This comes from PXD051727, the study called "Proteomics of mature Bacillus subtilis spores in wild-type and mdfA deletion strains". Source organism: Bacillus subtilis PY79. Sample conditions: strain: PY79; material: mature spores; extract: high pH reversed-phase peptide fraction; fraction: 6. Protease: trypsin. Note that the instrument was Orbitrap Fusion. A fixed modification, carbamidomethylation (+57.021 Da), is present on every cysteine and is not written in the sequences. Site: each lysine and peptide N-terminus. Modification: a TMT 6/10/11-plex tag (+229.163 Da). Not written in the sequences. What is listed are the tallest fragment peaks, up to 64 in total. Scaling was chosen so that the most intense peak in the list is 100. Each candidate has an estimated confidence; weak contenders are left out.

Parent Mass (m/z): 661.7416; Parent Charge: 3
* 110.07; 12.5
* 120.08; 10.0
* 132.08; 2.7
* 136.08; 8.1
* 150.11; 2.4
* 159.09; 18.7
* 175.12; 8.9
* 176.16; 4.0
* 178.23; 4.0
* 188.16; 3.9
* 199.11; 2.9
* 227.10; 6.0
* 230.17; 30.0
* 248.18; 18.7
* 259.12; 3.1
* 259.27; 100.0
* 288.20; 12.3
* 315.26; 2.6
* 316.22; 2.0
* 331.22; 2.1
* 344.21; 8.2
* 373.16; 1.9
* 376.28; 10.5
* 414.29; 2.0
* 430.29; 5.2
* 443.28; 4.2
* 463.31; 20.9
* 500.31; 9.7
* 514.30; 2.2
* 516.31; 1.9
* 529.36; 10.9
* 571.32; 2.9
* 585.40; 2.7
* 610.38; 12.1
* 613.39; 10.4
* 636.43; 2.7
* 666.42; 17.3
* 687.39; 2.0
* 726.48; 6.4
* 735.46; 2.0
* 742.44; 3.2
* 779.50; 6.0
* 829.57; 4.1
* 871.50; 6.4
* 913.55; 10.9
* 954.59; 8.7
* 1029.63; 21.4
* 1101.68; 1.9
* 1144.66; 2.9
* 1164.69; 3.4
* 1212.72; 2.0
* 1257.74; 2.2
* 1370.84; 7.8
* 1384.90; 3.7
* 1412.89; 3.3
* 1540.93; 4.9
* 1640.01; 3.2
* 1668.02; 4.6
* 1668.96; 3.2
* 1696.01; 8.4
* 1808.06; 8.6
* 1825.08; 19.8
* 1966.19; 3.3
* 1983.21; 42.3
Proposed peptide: NVGILLDTKGPEIR [0.90]
Elemental formula: C83[13C]8H157N21[15N]2O25; Monoisotopic mass: 1982.1930 Da; Matched intensity: 37%; Cleavages seen: 11 of 13; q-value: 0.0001; Neutral mass: 1982.203 Da; Order not shown by the fragments: T8-K9, P11-E12
Assignments:
y1: 175.12
tag ion: 230.17
y2: 288.20
a1: 316.22
b1: 344.21
b2: 443.28
b3: 500.31
y4: 514.30
y5: 571.32
a4: 585.40
b4: 613.39
b5: 726.48
b10++: 735.46
b7: 954.59
y7: 1029.63
y8: 1144.66
y9: 1257.74
y10: 1370.84
a9: 1384.90
b9: 1412.89
y12: 1540.93
y13: 1640.01
a12: 1668.02
b12: 1696.01
prec: 1983.21